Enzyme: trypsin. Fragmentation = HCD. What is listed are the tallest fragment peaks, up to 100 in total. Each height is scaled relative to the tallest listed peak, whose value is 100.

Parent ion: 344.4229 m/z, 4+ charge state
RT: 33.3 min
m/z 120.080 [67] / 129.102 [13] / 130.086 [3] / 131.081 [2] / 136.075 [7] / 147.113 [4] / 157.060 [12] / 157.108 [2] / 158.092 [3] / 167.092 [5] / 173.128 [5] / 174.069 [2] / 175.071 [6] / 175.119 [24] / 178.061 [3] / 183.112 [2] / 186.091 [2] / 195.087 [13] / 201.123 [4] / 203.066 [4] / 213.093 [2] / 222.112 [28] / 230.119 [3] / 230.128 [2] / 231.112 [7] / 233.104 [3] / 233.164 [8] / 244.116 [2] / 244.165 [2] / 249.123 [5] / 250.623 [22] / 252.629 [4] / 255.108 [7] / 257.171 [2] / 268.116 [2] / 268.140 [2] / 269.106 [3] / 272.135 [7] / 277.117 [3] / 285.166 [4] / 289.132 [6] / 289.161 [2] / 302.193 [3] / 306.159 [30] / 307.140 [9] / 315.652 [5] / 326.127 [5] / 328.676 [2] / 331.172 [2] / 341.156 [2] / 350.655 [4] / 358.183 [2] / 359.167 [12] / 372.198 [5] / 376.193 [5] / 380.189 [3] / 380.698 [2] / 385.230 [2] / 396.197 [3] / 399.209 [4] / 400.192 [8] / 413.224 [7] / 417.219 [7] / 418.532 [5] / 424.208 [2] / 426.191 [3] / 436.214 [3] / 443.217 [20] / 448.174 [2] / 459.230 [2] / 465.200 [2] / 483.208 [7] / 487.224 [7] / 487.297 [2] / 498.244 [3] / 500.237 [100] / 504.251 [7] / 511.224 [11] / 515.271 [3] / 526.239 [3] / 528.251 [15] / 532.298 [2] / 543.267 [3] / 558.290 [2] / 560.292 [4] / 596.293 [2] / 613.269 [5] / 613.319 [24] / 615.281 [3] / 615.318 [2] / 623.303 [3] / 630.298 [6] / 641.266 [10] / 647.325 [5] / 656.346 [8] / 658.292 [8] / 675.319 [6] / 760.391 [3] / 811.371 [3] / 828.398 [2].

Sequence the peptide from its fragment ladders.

The precursor is at m/z 344.4229, its charge is 4+, and its neutral mass is 1373.662 Da.

Here is the y series, read from the C-terminus and starting from water plus a proton (19.018):
y1 175.119: +156.101 = R
y2 306.159: +131.040 = M
y3 443.217: +137.058 = H
y4 500.237: +57.020 = G
y5 613.319: +113.082 = L/I
y6 760.391: +147.072 = F
Final y -> MH+: 614.28 = a gap of unknown composition

b series, N-terminal residue first, counted from a proton (1.007):
b2 203.066: +202.059 = a gap, perhaps A + M, or D + S
b3 359.167: +156.101 = R
b4 487.224: +128.057 = Q
b5 615.281: +128.057 = Q

Result: {202.059}RQQFLGHMR, incomplete where a mass is shown. Any L could be I.

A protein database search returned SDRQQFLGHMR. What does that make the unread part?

202.059 Da is SD, whose residues add up to 202.059.
The peptide's calculated mass is 1373.662 Da.

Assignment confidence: very high, 99%
Peak assignments:
120.080: Imm-F
157.108: y1-18
158.092: y1-17
167.092: internal GH-28
175.071: a2
175.119: y1
195.087: internal GH
203.066: b2
222.112: y3^2
244.116: b4^2
250.623: y4^2
257.171: internal RQ-28
269.106: internal HM
272.135: internal DR
285.166: internal RQ
289.132: y2-17
306.159: y2
326.127: internal GHM
331.172: a3
341.156: b3-18
359.167: b3
380.698: y6^2
400.192: internal DRQ
413.224: internal RQQ
426.191: y3-17
436.214: y7-17^2
443.217: y3
459.230: a4
483.208: y4-17
487.224: b4
500.237: y4
528.251: internal DRQQ
560.292: internal RQQF
596.293: y5-17
613.319: y5
615.281: b5
760.391: y6